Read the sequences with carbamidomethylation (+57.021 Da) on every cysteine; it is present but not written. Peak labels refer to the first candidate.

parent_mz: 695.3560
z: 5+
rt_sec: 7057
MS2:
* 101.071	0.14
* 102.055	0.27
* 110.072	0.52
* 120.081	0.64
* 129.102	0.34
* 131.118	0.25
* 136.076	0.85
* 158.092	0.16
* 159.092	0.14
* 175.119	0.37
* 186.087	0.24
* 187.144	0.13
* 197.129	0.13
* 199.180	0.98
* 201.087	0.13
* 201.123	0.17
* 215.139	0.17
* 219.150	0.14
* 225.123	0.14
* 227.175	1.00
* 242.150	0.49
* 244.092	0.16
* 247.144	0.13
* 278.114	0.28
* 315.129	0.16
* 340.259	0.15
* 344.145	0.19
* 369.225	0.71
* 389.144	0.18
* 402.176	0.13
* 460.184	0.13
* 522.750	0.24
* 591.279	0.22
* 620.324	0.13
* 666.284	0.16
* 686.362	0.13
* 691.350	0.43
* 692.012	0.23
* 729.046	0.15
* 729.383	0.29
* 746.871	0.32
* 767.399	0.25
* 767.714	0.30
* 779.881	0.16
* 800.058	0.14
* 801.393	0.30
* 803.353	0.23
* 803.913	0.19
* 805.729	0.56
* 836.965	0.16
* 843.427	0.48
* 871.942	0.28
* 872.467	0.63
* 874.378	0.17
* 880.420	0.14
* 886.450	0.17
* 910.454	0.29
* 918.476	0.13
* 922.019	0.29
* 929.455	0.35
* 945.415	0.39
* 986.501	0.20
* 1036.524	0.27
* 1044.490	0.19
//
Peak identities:
175.119,y1
225.123,y3^2
666.284,y5
803.353,y6
402.176,y6^2
874.378,y7
945.415,y8
1044.490,y9
522.750,y9^2
591.279,y10^2
746.871,y13^2
871.942,y15^2
929.455,y16^2
1036.524,y18^2
691.350,y18^3
729.046,y19^3
805.729,y21^3
843.427,y22^3
227.175,b2
340.259,b3
158.092,y1-NH3
199.180,a2
186.087,internal NA
187.144,internal IT-CO
197.129,internal IT-H2O
201.087,internal AE
215.139,internal IT
242.150,internal LQ
278.114,internal YN
315.129,internal NAE
344.145,internal IDD
101.071,immonium Q
102.055,immonium E
110.072,immonium H
136.076,immonium Y
729.383,y19^3+i
Best candidate: LLLQYNAEIDDITLDHLTPLHVAAHCGHHR
P(correct): 0.99
Could also be: none found
Mods: only the fixed ones | Elemental formula: C153H238N46O45S | Mass error: -1.0 ppm | Explained intensity: 62% | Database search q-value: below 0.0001 | Source protein: Ankyrin-1 (Ank1, Q02357) | Species: Mus musculus | Measured neutral mass: 3471.744 Da

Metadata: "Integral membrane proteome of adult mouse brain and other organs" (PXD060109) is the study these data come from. Sample origin: Mus musculus. Peptides were produced with trypsin as the protease.